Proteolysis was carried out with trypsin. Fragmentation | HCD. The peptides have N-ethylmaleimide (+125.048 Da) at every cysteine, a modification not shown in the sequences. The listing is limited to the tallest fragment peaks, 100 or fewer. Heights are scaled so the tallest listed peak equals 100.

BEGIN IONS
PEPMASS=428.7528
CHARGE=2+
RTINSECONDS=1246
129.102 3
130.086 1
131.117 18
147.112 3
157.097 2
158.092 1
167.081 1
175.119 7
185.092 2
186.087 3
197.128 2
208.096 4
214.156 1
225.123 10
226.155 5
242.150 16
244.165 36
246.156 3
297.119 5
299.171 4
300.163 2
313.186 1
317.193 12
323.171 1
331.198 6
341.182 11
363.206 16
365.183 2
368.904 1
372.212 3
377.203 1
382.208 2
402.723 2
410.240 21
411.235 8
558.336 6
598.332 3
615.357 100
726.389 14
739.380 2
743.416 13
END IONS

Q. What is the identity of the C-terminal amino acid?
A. Residue: arginine (R).

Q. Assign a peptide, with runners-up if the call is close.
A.
* LQGQIAAR - 0.99

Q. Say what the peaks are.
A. 158.092 = y1-NH3+; 175.119 = y1+; 186.087 = int QG; 214.156 = a2+; 225.123 = b2-NH3+; 242.150 = b2+; 246.156 = y2+; 299.171 = b3+; 300.163 = y3-NH3+; 313.186 = int QIA; 317.193 = y3+; 372.212 = y7++; 558.336 = y5+; 598.332 = y6-NH3+; 615.357 = y6+; 726.389 = y7-NH3+; 743.416 = y7+